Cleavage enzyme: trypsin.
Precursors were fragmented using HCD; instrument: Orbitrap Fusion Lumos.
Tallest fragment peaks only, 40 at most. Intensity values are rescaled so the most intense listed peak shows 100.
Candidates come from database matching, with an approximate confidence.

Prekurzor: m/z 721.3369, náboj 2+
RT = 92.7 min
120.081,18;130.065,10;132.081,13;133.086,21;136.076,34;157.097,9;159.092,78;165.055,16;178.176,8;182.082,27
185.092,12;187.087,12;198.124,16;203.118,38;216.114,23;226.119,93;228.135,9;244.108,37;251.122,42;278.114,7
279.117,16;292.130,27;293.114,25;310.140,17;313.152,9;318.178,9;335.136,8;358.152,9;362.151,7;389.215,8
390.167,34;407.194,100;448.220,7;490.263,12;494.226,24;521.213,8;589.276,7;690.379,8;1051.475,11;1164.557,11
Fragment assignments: imm. Y (136.076), internal-SP-CO (157.097), imm. W (159.092), y1 (182.082), internal-SP (185.092), internal-PQ-CO (198.124), a2 (216.114), internal-PQ (226.119), internal-NL (228.135), b2 (244.108), internal-YN (278.114), y2-H2O (292.130), y2-NH3 (293.114), y2 (310.140), internal-SPQ (313.152), internal-GYN (335.136), y3-NH3 (390.167), y3 (407.194), internal-GYNL (448.220), y4 (494.226), internal-WGYN (521.213)
Shortlist:
  GWWGYNLASPQY: 90%
Calculated monoisotopic mass: 1440.6463 Da | Precursor error: +9.0 ppm | Cleavages seen: 5 of 11 | Cleavage: one end was not made by the enzyme